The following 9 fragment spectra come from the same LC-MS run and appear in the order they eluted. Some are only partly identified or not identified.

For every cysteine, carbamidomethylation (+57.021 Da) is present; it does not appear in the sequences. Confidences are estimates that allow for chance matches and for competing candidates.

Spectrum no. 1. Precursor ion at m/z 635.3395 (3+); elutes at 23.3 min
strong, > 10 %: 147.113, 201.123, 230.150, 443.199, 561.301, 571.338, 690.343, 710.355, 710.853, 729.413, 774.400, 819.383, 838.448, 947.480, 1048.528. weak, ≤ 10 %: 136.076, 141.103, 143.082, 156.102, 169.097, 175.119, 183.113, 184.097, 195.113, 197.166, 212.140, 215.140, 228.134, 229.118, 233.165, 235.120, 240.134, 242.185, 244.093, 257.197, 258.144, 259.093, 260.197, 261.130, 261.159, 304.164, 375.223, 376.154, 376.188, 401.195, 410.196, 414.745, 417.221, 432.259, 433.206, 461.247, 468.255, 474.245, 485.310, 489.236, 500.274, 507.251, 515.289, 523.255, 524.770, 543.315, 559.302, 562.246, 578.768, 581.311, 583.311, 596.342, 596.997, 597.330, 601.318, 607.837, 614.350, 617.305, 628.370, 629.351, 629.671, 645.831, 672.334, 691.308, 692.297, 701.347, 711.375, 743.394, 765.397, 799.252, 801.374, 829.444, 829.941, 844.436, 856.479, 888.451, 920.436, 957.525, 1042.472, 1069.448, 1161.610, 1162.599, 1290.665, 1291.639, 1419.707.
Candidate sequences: {"DIKKEEITKEEEREK": "99%"}
Theoretical neutral mass: 1902.9898 Da
Precursor error: +3.6 ppm
Bond coverage: 13 of 14
From protein: RNA-binding protein 26 (RBM26, Q5T8P6)
Protein's organism: Homo sapiens
Identified fragments: 201.123 -> a2, 819.383 -> y6, 774.400 -> y12^2, 690.343 -> y5, 838.448 -> y13^2, 947.480 -> y7, 1048.528 -> y8, 561.301 -> y4, 710.853 -> y11^2 iso1, 710.355 -> y11^2, 230.150 -> TK internal, 147.113 -> y1, 801.374 -> y6-H2O, 229.118 -> b2, 432.259 -> y3, 743.394 -> b6, 559.302 -> y13^3, 257.197 -> KK internal, 597.330 -> b5-NH3, 765.397 -> y12-H2O^2, 957.525 -> b8, 856.479 -> b7, 242.185 -> IK internal, 258.144 -> y2-H2O, 701.347 -> y11-H2O^2, 474.245 -> y7^2, 524.770 -> y8^2, 645.831 -> y10^2, 829.941 -> y13-NH3^2, 672.334 -> y5-H2O, 259.093 -> EE internal, 1161.610 -> y9, 215.140 -> IT internal, 500.274 -> KEEI internal, 614.350 -> b5, 1290.665 -> y10, 596.997 -> y14^3, 212.140 -> TK-H2O internal, 607.837 -> b10^2, 829.444 -> y13-H2O^2, 543.315 -> b9^2, 410.196 -> y6^2, 581.311 -> y9^2, 485.310 -> b4, 1419.707 -> y11, 401.195 -> y6-H2O^2, 596.342 -> b5-H2O

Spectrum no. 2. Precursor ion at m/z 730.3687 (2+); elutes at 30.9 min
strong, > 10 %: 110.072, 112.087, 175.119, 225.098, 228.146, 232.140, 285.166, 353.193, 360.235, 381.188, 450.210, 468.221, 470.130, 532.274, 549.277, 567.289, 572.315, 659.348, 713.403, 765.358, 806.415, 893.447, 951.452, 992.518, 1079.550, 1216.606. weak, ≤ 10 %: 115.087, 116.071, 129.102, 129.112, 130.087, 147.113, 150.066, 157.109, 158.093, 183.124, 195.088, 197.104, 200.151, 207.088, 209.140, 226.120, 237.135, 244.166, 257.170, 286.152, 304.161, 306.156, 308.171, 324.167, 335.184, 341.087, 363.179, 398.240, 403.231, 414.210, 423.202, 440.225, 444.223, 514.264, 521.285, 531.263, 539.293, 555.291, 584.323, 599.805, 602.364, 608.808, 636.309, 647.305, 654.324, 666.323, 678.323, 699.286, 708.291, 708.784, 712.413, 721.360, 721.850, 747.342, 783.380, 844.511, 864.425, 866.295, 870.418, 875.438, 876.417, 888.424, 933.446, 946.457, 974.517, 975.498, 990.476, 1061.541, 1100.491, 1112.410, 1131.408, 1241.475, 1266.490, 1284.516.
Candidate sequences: {"GSVHSVSFSPDGRK": "99%"}
Theoretical neutral mass: 1458.7215 Da
Precursor error: +0.9 ppm
Bond coverage: 9 of 13
From protein: Periodic tryptophan protein 2 homolog (PWP2, Q15269)
Protein's organism: Homo sapiens
Identified fragments: 110.072 -> imm. H, 1079.550 -> y10, 893.447 -> y8, 360.235 -> y3, 992.518 -> y9, 381.188 -> b4, 353.193 -> a4, 468.221 -> b5, 549.277 -> b6-H2O, 225.098 -> HS internal, 659.348 -> y6, 806.415 -> y7, 450.210 -> b5-H2O, 572.315 -> y5, 567.289 -> b6, 1216.606 -> y11, 112.087 -> imm. R-NH3, 440.225 -> a5, 129.102 -> y1-H2O, 654.324 -> b7, 608.808 -> y11^2, 226.120 -> b3-H2O, 237.135 -> VH internal, 1061.541 -> y10-H2O, 324.167 -> SVH internal, 147.113 -> y1, 539.293 -> a6, 636.309 -> b7-H2O, 721.360 -> parent-H2O^2, 783.380 -> b8-H2O, 888.424 -> b9, 875.438 -> y8-H2O, 599.805 -> y11-H2O^2, 363.179 -> b4-H2O, 876.417 -> y8-NH3, 870.418 -> b9-H2O, 129.112 -> imm. R, 975.498 -> y9-NH3, 209.140 -> VH-CO internal, 197.104 -> HS-CO internal, 207.088 -> HS-H2O internal, 130.087 -> y1-NH3, 555.291 -> y5-NH3, 306.156 -> SVH-H2O internal, 721.850 -> parent-NH3^2

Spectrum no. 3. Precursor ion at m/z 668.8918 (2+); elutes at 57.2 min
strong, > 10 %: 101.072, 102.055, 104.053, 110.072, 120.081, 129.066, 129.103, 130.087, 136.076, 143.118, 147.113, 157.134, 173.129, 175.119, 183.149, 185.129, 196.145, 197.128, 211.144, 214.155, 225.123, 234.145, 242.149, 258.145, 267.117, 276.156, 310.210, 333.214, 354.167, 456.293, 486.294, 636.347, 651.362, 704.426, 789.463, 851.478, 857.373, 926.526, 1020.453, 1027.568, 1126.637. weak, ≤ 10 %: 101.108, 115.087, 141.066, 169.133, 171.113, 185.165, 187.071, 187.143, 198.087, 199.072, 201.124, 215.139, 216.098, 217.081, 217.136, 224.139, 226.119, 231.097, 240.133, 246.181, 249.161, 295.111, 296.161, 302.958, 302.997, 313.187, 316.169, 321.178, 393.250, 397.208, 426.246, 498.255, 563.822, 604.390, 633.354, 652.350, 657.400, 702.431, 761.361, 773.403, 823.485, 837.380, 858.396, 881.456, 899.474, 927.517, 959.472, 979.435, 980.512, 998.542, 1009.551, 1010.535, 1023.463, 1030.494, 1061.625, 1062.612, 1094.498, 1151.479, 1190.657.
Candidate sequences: {"PLVTHRFPLEK": "99%"}
Theoretical neutral mass: 1335.7663 Da
Precursor error: +2.0 ppm
Bond coverage: 8 of 10
From protein: Sorbitol dehydrogenase (SORD, Q00796)
Protein's organism: Homo sapiens
Identified fragments: 211.144 -> b2, 183.149 -> a2, 129.103 -> y1-H2O, 147.113 -> y1, 1027.568 -> y8, 130.087 -> y1-NH3, 1126.637 -> y9, 110.072 -> imm. H, 926.526 -> y7, 258.145 -> y2-H2O, 102.055 -> imm. E, 276.156 -> y2, 310.210 -> b3, 486.294 -> y4, 851.478 -> b7, 120.081 -> imm. F, 789.463 -> y6, 704.426 -> b6, 1061.625 -> b9, 1190.657 -> b10, 633.354 -> y5, 1010.535 -> y8-NH3, 563.822 -> y9^2, 1009.551 -> y8-H2O, 393.250 -> b4-H2O, 426.246 -> b7^2, 101.108 -> imm. K

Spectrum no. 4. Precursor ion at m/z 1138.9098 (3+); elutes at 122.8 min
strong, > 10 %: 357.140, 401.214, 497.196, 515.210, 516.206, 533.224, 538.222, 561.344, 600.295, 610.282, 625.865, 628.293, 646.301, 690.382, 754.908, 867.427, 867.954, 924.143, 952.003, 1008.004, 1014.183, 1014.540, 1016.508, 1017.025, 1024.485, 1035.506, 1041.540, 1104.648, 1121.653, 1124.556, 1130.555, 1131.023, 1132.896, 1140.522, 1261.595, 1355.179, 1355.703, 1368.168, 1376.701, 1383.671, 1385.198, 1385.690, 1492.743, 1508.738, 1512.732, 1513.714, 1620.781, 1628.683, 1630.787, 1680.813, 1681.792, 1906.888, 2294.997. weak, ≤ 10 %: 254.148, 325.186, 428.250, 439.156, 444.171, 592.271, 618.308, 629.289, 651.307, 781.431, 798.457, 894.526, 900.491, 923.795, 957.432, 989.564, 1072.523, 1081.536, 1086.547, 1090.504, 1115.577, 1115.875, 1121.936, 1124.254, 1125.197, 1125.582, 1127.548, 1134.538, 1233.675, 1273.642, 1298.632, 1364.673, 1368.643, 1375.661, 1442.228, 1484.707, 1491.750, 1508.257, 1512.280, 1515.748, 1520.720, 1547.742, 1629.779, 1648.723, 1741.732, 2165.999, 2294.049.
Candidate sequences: {"ASSEGTIPQVQREEPAPEEEEPLLLQRPER": "90%"}
Theoretical neutral mass: 3413.7063 Da
Precursor error: +0.4 ppm
Bond coverage: 12 of 29
From protein: U3 small nucleolar RNA-associated protein 14 homolog A (UTP14A, Q9BVJ6)
Protein's organism: Homo sapiens
Identified fragments: 561.344 -> y9^2, 952.003 -> y16^2, 1385.690 -> y23^2 iso1, 1512.732 -> b14, 625.865 -> y10^2, 515.210 -> b6-H2O, 628.293 -> b7-H2O, 1376.701 -> y23-NH3^2, 401.214 -> y3, 754.908 -> y12^2, 1385.198 -> y23^2, 867.954 -> y14^2, 690.382 -> y11^2, 1620.781 -> b29^2, 533.224 -> b6, 1132.896 -> parent-H2O^3, 1680.813 -> b16, 1104.648 -> y9-NH3, 1383.671 -> b13, 1016.508 -> y17^2, 646.301 -> b7, 357.140 -> b4-H2O, 1008.004 -> y17-NH3^2, 1906.888 -> b18, 618.308 -> a7, 1547.742 -> b28-NH3^2, 1081.536 -> b11-NH3, 2294.049 -> b21, 781.431 -> y6-NH3, 1512.280 -> y26-NH3^2, 1072.523 -> y18-NH3^2, 798.457 -> y6, 325.186 -> PQV internal, 1233.675 -> y10-NH3, 894.526 -> y7-NH3

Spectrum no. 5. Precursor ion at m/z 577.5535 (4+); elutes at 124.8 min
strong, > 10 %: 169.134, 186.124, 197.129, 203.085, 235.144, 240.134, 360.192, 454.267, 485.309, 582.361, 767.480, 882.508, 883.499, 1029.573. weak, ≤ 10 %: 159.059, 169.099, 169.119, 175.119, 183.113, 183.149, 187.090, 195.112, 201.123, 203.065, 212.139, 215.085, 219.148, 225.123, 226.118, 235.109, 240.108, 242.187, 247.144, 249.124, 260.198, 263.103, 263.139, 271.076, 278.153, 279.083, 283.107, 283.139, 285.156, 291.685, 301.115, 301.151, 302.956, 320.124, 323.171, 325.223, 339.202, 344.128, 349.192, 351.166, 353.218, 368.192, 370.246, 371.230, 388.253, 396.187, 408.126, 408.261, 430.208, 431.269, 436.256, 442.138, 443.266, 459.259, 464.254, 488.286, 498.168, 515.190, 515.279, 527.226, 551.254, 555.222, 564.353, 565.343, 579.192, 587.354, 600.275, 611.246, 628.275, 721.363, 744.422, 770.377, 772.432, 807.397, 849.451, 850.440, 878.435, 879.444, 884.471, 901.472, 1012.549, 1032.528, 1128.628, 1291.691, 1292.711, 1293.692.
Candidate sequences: {"MM[+15.9949]ENGIKPVYVFDGKPPQLK": "65%", "M[+15.9949]MENGIKPVYVFDGKPPQLK": "30%"}
The fragments leave the site open.
From protein: Flap endonuclease 1 (FEN1, P39748)
Protein's organism: Homo sapiens
Identified fragments, assuming the first: 582.361 -> y5, 485.309 -> y4, 1029.573 -> y9, 360.192 -> PVY internal, 882.508 -> y8, 767.480 -> y7, 628.275 -> b6-CH4SO, 260.198 -> y2, 488.286 -> KPVY internal, 323.171 -> PPQ internal, 279.083 -> b2, 464.254 -> y12^3, 459.259 -> PVYV internal, 344.128 -> b3-CH4SO, 515.190 -> b5-CH4SO, 408.126 -> b3, 285.156 -> NGI internal, 436.256 -> PPQL internal, 215.085 -> b2-CH4SO, 579.192 -> b5, 1128.628 -> y10, 325.223 -> KPV internal, 371.230 -> y3-NH3, 301.115 -> ENG internal, 565.343 -> y5-NH3, 1291.691 -> y11, 339.202 -> PQL internal, 370.246 -> y3-H2O, 291.685 -> y5^2, 301.151 -> DGK internal, 1012.549 -> y9-NH3, 744.422 -> y13^2, 242.187 -> y2-H2O, 388.253 -> y3, 320.124 -> FDG internal

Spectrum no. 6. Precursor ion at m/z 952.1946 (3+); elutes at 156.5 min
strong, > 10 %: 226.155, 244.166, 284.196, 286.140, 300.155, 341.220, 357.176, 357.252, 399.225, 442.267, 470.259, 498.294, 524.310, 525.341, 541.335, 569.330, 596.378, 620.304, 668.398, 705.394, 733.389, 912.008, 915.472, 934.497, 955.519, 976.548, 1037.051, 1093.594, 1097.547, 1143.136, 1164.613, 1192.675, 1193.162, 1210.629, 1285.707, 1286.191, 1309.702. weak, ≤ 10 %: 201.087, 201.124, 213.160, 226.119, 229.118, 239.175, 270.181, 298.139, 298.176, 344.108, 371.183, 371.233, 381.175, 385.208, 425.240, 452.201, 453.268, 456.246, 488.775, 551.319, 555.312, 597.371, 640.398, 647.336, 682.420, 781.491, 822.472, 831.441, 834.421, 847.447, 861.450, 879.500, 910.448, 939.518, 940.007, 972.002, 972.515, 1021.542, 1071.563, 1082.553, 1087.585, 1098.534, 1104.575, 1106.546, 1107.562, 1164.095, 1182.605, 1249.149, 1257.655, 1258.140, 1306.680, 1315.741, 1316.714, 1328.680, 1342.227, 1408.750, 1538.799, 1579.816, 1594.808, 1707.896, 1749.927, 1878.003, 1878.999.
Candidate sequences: {"AVLGEVVLYSGARPLSHQPGPEAPALPK picked at isotope +1": "90%"}
Theoretical neutral mass: 2852.5549 Da
Bond coverage: 18 of 27
From protein: Valine--tRNA ligase (VARS1, P26640)
Protein's organism: Homo sapiens
Identified fragments: 976.548 -> y10, 244.166 -> y2, 569.330 -> b6, 470.259 -> b5, 525.341 -> y5, 1093.594 -> y21^2, 1037.051 -> y20^2, 1143.136 -> y22^2, 300.155 -> LGE internal, 668.398 -> b7, 399.225 -> VLGE internal, 955.519 -> y19^2, 226.155 -> y2-H2O, 286.140 -> GEV internal, 1285.707 -> y25^2, 442.267 -> a5, 284.196 -> b3, 596.378 -> y6, 541.335 -> a6, 1192.675 -> y23^2, 912.008 -> y18^2, 341.220 -> b4, 357.252 -> y3, 385.208 -> GEVV internal, 781.491 -> b8, 939.518 -> b18^2, 822.472 -> y8, 1342.227 -> y26^2, 226.119 -> QP internal, 551.319 -> b6-H2O, 1315.741 -> b13, 879.500 -> y9, 1087.585 -> y11-NH3, 1878.999 -> b18 iso1, 381.175 -> PGPE internal, 298.176 -> PLS internal, 270.181 -> VLG internal, 229.118 -> EV internal, 298.139 -> PEA internal, 201.124 -> LS internal, 1878.003 -> b18, 488.775 -> y10^2, 213.160 -> VL internal, 201.087 -> EA internal, 1249.149 -> b25^2, 1328.680 -> y13

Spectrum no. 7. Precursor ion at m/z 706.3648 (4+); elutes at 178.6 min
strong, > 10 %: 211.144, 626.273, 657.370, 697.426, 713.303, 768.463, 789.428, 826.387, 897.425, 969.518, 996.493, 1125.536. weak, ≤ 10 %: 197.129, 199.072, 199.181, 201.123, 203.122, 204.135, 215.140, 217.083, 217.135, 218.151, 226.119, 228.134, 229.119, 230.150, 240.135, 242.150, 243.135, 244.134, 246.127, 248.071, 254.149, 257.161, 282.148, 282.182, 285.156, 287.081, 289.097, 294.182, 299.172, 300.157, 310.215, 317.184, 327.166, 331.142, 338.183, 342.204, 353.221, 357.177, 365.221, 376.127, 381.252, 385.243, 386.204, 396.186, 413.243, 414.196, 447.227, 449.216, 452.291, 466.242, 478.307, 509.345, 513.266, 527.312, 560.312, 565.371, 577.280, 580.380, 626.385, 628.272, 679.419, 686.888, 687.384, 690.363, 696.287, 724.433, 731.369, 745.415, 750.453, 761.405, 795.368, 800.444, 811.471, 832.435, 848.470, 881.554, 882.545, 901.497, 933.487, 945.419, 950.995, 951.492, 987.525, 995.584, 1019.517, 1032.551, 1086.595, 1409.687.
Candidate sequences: {"STKPIVAAINGSCLGGGLEVAISCQYR picked at isotope +1": "85%"}
Theoretical neutral mass: 2820.4262 Da
Bond coverage: 15 of 26
From protein: Trifunctional enzyme subunit alpha, mitochondrial (HADHA, P40939)
Protein's organism: Homo sapiens
Identified fragments: 713.303 -> y5, 826.387 -> y6, 897.425 -> y7, 768.463 -> b8, 626.273 -> y4, 996.493 -> y8, 697.426 -> b7, 1125.536 -> y9, 211.144 -> PI internal, 201.123 -> IS internal, 466.242 -> y3, 1409.687 -> y13, 626.385 -> b6, 228.134 -> IN internal, 881.554 -> b9, 285.156 -> ING internal, 342.204 -> LEV internal, 338.183 -> y2, 381.252 -> PIVA internal, 300.157 -> b3-NH3, 310.215 -> PIV internal, 243.135 -> LE internal, 299.172 -> b3-H2O, 565.371 -> PIVAAI internal, 215.140 -> LE-CO internal, 248.071 -> SC internal, 750.453 -> b8-H2O, 679.419 -> b7-H2O, 229.119 -> EV internal, 449.216 -> y7^2, 317.184 -> b3, 242.150 -> VAA internal, 413.243 -> LEVA internal, 995.584 -> b10, 357.177 -> GGLE internal, 230.150 -> TK internal, 376.127 -> SCQ internal, 289.097 -> CQ internal, 331.142 -> CLG internal

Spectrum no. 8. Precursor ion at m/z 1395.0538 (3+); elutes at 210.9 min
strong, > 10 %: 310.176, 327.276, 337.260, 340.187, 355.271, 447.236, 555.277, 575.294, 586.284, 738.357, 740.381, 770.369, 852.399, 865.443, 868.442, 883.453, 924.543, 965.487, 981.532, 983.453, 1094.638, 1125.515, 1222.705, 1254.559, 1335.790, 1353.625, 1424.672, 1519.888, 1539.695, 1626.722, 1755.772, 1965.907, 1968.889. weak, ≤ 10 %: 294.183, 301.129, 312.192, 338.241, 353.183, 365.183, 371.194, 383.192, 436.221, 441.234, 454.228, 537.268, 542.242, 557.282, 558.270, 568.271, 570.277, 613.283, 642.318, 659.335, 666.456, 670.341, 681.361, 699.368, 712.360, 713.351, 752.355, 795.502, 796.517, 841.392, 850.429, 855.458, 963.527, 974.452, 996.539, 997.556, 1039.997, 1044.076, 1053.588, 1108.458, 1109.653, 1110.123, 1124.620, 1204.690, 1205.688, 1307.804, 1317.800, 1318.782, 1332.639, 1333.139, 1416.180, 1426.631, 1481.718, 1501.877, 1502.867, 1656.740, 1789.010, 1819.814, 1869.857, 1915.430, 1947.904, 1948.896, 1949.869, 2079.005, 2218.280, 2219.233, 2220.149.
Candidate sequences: {"KIIPTLEEGLQLPSPTATSQLPLESDAVECLNYQHYK": "99%"}
Theoretical neutral mass: 4182.1195 Da
Precursor error: +4.8 ppm
Bond coverage: 24 of 36
From protein: Heterogeneous nuclear ribonucleoprotein K (HNRNPK, P61978)
Protein's organism: Homo sapiens
Identified fragments: 1335.790 -> b12, 1965.907 -> y16, 1222.705 -> b11, 1424.672 -> y11, 1254.559 -> y9, 355.271 -> b3, 983.453 -> y16^2, 1094.638 -> b10, 1626.722 -> y13, 1519.888 -> b14, 1125.515 -> y8, 852.399 -> y6, 447.236 -> y3, 738.357 -> y5, 1353.625 -> y10, 337.260 -> b3-H2O, 924.543 -> b8, 965.487 -> y7, 575.294 -> y4, 1755.772 -> y14, 340.187 -> PLE internal, 1539.695 -> y12, 327.276 -> a3, 555.277 -> PSPTAT internal, 310.176 -> y2, 586.284 -> PTATSQ internal, 666.456 -> b6, 542.242 -> PLESD internal, 1948.896 -> y16-NH3, 570.277 -> PTLEE internal, 441.234 -> PTLE internal, 795.502 -> b7, 1333.139 -> y23^2 iso1, 371.194 -> PTAT internal, 613.283 -> PLESDA internal, 383.192 -> PSPT internal, 2079.005 -> y17, 1039.997 -> y17^2, 454.228 -> PSPTA internal, 558.270 -> y4-NH3, 301.129 -> HY internal, 1947.904 -> y16-H2O, 557.282 -> y4-H2O, 1501.877 -> b14-H2O, 312.192 -> IPT internal, 1205.688 -> b11-NH3, 1332.639 -> y23^2, 1416.180 -> y25-NH3^2, 1044.076 -> b20-H2O^2, 1204.690 -> b11-H2O, 1789.010 -> b17, 294.183 -> IPT-H2O internal, 974.452 -> y16-H2O^2, 338.241 -> b3-NH3

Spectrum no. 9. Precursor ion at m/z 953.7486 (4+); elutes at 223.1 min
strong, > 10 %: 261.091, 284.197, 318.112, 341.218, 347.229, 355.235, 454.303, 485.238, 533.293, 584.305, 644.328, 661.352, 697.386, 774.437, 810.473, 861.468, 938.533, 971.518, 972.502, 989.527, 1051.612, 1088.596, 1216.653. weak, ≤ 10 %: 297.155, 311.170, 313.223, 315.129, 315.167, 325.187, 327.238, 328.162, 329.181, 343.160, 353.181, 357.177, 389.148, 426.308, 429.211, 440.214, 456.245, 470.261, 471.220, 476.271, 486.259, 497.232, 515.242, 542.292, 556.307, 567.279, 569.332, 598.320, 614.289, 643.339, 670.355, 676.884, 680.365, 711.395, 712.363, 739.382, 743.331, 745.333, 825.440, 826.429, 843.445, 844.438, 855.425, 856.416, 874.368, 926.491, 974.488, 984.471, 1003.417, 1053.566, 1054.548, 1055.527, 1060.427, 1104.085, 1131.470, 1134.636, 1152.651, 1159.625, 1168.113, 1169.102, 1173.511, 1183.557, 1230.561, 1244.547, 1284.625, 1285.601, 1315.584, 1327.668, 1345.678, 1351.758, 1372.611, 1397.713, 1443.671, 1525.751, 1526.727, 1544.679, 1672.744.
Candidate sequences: {"IIGAVDQIQLTQAQLEERQAEMEGAVQSIQGELSK picked at isotope +1": "90%"}
Theoretical neutral mass: 3809.9469 Da
Bond coverage: 20 of 34
From protein: Caveolae-associated protein 1 (CAVIN1, Q6NZI2)
Protein's organism: Homo sapiens
Identified fragments: 861.468 -> y8, 989.527 -> y9, 533.293 -> y5, 972.502 -> y9-NH3, 661.352 -> y6, 774.437 -> y7, 1088.596 -> y10, 347.229 -> y3, 1216.653 -> y12, 697.386 -> b7, 938.533 -> b9, 810.473 -> b8, 644.328 -> y6-NH3, 355.235 -> b4, 284.197 -> b3, 318.112 -> MEG internal, 341.218 -> IGAV internal, 454.303 -> b5, 971.518 -> y9-H2O, 1051.612 -> b10, 261.091 -> EM internal, 485.238 -> DQIQ internal, 1159.625 -> y11, 643.339 -> y6-H2O, 343.160 -> VDQ internal, 357.177 -> DQI internal, 476.271 -> y4, 327.238 -> a4, 315.129 -> QGE internal, 569.332 -> b6, 311.170 -> QSI-H2O internal, 1168.113 -> b21^2, 329.181 -> QSI internal, 680.365 -> b7-NH3, 486.259 -> y9-H2O^2, 1351.758 -> b13, 426.308 -> a5, 297.155 -> VQS-H2O internal, 456.245 -> VDQI internal, 844.438 -> y8-NH3, 328.162 -> QAQ internal, 389.148 -> MEGA internal, 429.211 -> TQAQ internal, 315.167 -> VQS internal

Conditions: Sampled organism(s): Homo sapiens. Sample conditions: material: cell line; strain: OVCAR5. Digestion: trypsin. Fragmented using HCD.